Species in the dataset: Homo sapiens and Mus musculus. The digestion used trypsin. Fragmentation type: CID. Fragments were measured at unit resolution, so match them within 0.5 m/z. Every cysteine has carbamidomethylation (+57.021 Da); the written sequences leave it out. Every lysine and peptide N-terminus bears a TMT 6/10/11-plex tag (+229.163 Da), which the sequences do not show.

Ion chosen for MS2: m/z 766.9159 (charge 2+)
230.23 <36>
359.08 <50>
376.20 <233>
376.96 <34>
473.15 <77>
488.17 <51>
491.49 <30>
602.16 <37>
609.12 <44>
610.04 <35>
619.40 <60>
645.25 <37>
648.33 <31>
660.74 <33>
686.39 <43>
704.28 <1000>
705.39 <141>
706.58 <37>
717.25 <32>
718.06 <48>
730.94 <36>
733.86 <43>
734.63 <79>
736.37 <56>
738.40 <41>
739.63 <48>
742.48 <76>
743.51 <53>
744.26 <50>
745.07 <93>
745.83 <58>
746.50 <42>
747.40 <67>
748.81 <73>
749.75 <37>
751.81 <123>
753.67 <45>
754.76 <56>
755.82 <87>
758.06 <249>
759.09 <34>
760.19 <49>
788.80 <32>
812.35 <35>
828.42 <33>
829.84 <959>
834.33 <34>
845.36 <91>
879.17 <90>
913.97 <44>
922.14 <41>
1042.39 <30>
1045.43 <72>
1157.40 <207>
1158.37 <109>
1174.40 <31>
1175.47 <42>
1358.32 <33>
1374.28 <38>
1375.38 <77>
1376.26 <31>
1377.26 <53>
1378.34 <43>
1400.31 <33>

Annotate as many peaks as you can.
376.20 y1 +K
619.40 y3 +QD
829.84 y5 +PL
1045.43 y7 +TD
488.17 b2 +EE
704.28 b4 +TD
1042.39 b7 +PLQ
1157.40 b8 +D
812.35 y5-NH3
686.39 b4-H2O
758.06 parent-H2O++
705.39 b4 M+1
1158.37 b8 M+1

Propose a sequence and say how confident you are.
EETDPLQDK
Reliability: 0.99

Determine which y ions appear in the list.
y1, y3, y5 and y7.

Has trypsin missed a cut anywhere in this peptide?
No missed sites.

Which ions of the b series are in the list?
b2, b4, b7 and b8.

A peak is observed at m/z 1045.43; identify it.
The peak at m/z 1045.43 comes from y7, that is, the last 7 residues (TDPLQDK), charge 1+.